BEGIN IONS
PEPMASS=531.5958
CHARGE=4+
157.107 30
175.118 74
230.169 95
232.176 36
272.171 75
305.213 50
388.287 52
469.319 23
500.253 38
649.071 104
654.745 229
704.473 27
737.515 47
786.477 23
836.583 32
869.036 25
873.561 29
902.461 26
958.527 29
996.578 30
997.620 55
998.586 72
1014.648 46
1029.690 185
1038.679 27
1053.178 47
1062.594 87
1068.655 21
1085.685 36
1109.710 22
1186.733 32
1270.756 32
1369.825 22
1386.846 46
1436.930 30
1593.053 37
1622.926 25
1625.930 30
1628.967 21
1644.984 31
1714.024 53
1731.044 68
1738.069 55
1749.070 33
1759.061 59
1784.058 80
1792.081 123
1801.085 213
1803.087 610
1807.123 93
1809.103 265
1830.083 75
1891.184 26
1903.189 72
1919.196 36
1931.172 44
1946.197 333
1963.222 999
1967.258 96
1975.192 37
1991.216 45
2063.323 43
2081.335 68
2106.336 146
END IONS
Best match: [TMTpro]-K[TMTpro]VTTAPGRK[TMTpro]PR
Probability: 90%
Elemental formula: C76[13C]21H170N22[15N]6O23
Monoisotopic mass: 2122.3520 Da
Residues whose order the peaks leave open: P6-R8
Ions assigned: 175.118 (y_1); 272.171 (y_2); 704.473 (y_3); 1014.648 (y_6); 1085.685 (y_7); 1186.733 (y_8); 1386.846 (y_10); 737.515 (b_1); 836.583 (b_2); 469.319 (b_3(2+)); 1038.679 (b_4); 1109.710 (b_5); 157.107 (y_1-18); 997.620 (y_6-17); 1068.655 (y_7-17); 1270.756 (y_9-17); 1369.825 (y_10-17); 305.213 (whole tag)

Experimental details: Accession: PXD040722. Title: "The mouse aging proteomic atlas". Origin (species): Mus musculus. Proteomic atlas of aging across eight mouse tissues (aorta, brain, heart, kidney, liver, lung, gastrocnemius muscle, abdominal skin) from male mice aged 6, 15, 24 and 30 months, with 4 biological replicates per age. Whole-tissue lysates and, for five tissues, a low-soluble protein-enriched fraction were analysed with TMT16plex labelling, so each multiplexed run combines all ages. Protease for the digest: trypsin. Instrument: Orbitrap Fusion Lumos.